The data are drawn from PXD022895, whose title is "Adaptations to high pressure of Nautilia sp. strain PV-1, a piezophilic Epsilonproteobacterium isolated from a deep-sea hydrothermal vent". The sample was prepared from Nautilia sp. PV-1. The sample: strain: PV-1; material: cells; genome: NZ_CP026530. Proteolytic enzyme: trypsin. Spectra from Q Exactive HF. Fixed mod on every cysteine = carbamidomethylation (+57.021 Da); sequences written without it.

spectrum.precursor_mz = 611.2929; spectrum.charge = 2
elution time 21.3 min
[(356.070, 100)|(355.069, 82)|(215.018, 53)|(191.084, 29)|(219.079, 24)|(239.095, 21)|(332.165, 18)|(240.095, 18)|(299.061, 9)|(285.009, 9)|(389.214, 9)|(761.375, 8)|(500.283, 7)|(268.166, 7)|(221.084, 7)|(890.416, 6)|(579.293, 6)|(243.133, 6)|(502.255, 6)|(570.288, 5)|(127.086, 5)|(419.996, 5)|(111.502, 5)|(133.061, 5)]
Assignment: M[Oxidation]ALEEDKKGAN
Posterior probability: 0.99
PTMs: oxidation on M1; Elemental formula: C49H84N14O20S; Calculated monoisotopic mass: 1220.5707 Da; Matched intensity: 28%; Measured neutral mass: 1220.571 Da; Residues the ladder does not order: M1-A2, E5-K7, K8-A10
Fragment ions: 133.06 -> y1, 191.08 -> a2, 219.08 -> b2, 268.17 -> b3-CH4SO, 332.17 -> b3, 389.21 -> y4, 500.28 -> y5-NH3, 502.26 -> y9²⁺, 579.29 -> prec-CH4SO²⁺, 761.38 -> y7, 890.42 -> y8